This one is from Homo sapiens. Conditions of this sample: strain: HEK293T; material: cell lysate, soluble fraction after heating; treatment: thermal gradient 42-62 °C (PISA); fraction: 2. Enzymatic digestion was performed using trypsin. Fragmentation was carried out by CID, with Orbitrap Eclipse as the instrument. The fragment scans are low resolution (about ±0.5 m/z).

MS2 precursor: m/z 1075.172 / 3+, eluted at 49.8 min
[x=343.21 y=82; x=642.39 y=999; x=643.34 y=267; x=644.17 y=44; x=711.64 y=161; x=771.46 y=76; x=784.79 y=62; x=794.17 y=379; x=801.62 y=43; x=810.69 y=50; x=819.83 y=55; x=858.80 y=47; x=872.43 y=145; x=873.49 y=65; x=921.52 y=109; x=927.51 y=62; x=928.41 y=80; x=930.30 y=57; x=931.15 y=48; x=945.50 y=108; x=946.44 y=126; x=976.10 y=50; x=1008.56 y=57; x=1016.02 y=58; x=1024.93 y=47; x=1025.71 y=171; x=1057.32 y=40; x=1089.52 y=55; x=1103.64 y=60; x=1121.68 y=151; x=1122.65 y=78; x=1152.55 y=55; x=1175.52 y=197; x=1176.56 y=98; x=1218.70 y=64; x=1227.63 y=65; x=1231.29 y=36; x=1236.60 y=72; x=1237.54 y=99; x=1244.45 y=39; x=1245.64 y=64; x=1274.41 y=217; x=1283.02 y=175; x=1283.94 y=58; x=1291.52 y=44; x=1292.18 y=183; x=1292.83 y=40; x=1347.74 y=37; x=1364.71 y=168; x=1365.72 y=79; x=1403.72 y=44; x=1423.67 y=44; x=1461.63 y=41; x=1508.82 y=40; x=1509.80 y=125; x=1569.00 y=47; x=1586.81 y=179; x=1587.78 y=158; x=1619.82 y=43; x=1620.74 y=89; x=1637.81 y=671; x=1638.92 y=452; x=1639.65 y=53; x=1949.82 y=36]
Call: [TMTpro]-AVSETESLDQGSEPSQVSSETEPSDPAR [probable, 90%]
Mods: a TMTpro tag on the N-terminus; Formula: C125[13C]7H212N34[15N]2O57; Calculated mass: 3222.4973 Da; Explained intensity: 71%; Backbone bonds with an ion: 14 of 27; Measured neutral mass: 3222.494 Da
Peak assignments: y3 at 343.21, y6 at 642.39, y6+i at 643.34, b11(2+) at 711.64, y7 at 771.46, y15(2+) at 794.17, y8 at 872.43, y8+i at 873.49, b6 at 921.52, y18(2+) at 930.30, b7 at 1008.56, b17-18(2+) at 1016.02, b17(2+) at 1024.93, b8 at 1121.68, b8+i at 1122.65, y11 at 1175.52, b9 at 1236.60, y12 at 1274.41, b22-18(2+) or b22-17(2+) at 1283.02, b10-17 at 1347.74, b10 at 1364.71, b10+i at 1365.72, b11-18 at 1403.72, b12 at 1508.82, y15 at 1586.81, y15+i at 1587.78, b13-18 at 1619.82, b13-17 at 1620.74, b13 at 1637.81, b13+i at 1638.92, b16 at 1949.82